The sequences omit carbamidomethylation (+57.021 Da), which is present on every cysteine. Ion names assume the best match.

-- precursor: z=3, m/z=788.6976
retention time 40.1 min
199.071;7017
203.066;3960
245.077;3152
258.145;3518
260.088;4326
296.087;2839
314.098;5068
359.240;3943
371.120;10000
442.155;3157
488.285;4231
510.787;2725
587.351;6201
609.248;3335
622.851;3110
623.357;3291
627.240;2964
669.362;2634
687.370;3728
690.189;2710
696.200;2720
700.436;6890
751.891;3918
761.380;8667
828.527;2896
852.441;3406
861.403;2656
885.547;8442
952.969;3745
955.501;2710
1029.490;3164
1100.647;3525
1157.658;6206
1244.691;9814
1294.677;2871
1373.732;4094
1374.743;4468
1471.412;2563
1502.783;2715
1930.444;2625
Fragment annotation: b2-H2O at 199.07; internal SD at 203.07; internal DE at 245.08; internal SDG at 260.09; b3-H2O at 314.10; y3 at 359.24; b4-H2O at 371.12; b5-H2O at 442.16; y4 at 488.29; y5 at 587.35; y12++ at 622.85; y12++ iso1 at 623.36; y13++ at 687.37; y6 at 700.44; y14++ at 751.89; y7 at 828.53; y8 at 885.55; y18++ at 952.97; y10 at 1100.65; y11 at 1157.66; y12 at 1244.69; y13 at 1373.73; y13 iso1 at 1374.74; y14 at 1502.78
First choice: ESDGASDEAEESGSQGKLVEALR
Estimated confidence: 0.99
Theoretical neutral mass: 2363.0725 Da
Backbone bonds with an ion: 12 of 22
Source protein: Protein phosphatase 1B (PPM1B, O75688)
Species: Homo sapiens
Neutral mass: 2363.071 Da

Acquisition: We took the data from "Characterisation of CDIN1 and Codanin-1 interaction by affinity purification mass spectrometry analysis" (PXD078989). The sample originates from Homo sapiens. Experimental condition: strain: HUDEP-2. Enzyme used for proteolysis: trypsin. Measured on Q Exactive (HCD).